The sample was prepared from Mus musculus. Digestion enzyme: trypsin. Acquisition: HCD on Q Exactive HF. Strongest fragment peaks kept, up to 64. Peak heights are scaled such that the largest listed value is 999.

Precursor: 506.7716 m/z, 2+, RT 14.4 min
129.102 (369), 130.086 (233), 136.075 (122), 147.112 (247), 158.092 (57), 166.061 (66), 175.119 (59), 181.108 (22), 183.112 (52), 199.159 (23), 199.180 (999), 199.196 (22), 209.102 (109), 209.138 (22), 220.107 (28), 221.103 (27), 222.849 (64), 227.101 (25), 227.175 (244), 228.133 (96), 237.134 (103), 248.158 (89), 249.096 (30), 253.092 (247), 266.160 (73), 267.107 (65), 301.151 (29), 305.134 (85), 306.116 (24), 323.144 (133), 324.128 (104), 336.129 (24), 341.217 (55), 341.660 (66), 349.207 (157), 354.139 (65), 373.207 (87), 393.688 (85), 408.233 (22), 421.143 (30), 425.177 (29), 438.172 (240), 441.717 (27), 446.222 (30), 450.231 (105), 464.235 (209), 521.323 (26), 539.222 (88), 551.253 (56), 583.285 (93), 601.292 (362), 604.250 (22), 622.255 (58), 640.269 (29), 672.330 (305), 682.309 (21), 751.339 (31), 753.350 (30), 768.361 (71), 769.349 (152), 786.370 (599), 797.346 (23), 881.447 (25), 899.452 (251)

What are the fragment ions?
147.112 = y1+, 248.158 = y2+, 349.207 = y3+, 464.235 = y4+, 601.292 = y5+, 301.151 = y5++, 672.330 = y6+, 786.370 = y7+, 393.688 = y7++, 899.452 = y8+, 450.231 = y8++, 227.175 = b2+, 341.217 = b3+, 129.102 = y1-H2O+, 130.086 = y1-NH3+, 446.222 = y4-H2O+, 583.285 = y5-H2O+, 768.361 = y7-H2O+, 769.349 = y7-NH3+, 881.447 = y8-H2O+, 441.717 = y8-NH3++, 199.180 = a2+, 181.108 = AH-CO internal, 209.102 = AH internal, 228.133 = LN internal, 253.092 = HD internal, 323.144 = NAH internal, 324.128 = AHD internal, 336.129 = HDT-H2O internal, 354.139 = HDT internal, 425.177 = AHDT internal, 438.172 = NAHD internal

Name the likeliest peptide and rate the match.
ILNAHDTTK
Chance of being right: 99%
Alternatives: none close

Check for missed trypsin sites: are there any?
No site was missed.

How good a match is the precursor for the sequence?
Referenced to the computed m/z of 506.7747, the error is -6.2 ppm.